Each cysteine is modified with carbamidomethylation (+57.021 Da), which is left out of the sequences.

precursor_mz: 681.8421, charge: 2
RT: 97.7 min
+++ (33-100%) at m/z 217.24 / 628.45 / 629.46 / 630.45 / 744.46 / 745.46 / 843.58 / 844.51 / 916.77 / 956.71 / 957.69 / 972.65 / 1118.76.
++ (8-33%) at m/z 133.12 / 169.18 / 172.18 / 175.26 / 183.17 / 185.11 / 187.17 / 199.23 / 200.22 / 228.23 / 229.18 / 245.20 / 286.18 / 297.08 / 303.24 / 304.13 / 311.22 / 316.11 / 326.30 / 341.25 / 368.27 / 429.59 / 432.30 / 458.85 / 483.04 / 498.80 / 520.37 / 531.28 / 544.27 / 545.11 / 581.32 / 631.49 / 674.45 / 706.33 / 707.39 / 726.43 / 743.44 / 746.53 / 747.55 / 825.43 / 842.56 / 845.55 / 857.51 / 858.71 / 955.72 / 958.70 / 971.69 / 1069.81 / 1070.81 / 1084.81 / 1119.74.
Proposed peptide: MLSDPIADMLTR (0.95)
Chemical formula: C57H99N15O19S2 | Calculated mass: 1361.6683 Da | Mass error: +1.0 ppm | Share of listed intensity explained: 27% | Backbone bonds with an ion: 6 of 11 | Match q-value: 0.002 | Observed mass: 1361.670 Da | Order not fixed by the main ion series: M1-L2, S3-D4, A7-D8, M9-T11
Labelled peaks: {"175.26": "y1", "217.24": "a2", "245.20": "b2", "520.37": "y4", "544.27": "b5", "706.33": "y6", "825.43": "b8-H2O", "843.58": "b8", "844.51": "b8 isotope", "916.77": "y8", "1069.81": "b10-H2O", "1118.76": "y10", "1119.74": "y10 isotope"}

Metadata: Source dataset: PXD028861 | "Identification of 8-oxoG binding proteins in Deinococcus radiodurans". Species: Deinococcus radiodurans R1 = ATCC 13939 = DSM 20539. Sample conditions: strain: R1 (ATCC 13939); material: whole-cell lysate; genotype: wild type; treatment: 8-oxoG-modified RNA bait; medium: TGY; time: harvested at OD600 0.8; extract: RNA affinity pull-down eluate. Proteins were digested with trypsin. Fragmentation type: HCD. The fragment scans are low resolution (about ±0.5 m/z).